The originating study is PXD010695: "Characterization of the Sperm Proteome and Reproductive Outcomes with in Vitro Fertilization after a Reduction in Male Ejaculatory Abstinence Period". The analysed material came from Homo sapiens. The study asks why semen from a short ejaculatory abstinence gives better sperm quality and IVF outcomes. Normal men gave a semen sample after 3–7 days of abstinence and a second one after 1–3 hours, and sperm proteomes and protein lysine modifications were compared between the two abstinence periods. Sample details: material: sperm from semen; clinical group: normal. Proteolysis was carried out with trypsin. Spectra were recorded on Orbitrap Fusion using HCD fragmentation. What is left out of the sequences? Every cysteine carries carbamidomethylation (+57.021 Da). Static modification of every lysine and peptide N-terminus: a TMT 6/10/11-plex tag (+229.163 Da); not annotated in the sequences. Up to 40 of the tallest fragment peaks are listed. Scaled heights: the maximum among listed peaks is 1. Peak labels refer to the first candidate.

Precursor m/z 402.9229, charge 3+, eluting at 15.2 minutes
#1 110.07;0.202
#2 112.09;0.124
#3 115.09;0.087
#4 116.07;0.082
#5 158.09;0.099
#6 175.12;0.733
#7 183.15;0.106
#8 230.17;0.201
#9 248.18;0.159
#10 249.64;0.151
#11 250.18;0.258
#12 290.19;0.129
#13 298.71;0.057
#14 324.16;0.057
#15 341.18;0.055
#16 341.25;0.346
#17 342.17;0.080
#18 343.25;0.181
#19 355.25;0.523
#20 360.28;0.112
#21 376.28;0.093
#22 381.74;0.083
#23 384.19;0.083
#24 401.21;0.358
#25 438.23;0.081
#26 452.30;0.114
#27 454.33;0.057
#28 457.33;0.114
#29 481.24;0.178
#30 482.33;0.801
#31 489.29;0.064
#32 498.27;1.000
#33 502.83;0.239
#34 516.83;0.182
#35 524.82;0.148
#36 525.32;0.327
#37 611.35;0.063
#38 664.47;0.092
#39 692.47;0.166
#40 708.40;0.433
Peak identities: 175.12 (y1 +R); 401.21 (y3 +PE); 498.27 (y4 +P); 249.64 (y4^2+); 611.35 (y5 +L); 708.40 (y6 +P); 343.25 (b1 +L); 250.18 (b2^2+ +R); 298.71 (b3^2+ +P); 355.25 (b4^2+ +L); 452.30 (b6^2+ +PP); 516.83 (b7^2+ +E); 158.09 (y1-NH3); 384.19 (y3-NH3); 481.24 (y4-NH3); 482.33 (b2-NH3); 290.19 (b3-NH3^2+); 692.47 (b4-NH3); 324.16 (internal PPE); 112.09 (imm(R-NH3)); 230.17 (intact tag)
Plausible peptides:
* LRPLPPER - 0.99
Modifications: only the fixed ones; Theoretical neutral mass: 1205.7447 Da; Error: +1.8 ppm; Matched intensity: 70%; Bonds covered: 7 of 7; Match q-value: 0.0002; From protein: UDP-N-acetylhexosamine pyrophosphorylase-like protein 1 (UAP1L1, Q3KQV9); Residues: 71-78; Residues the ladder does not order: none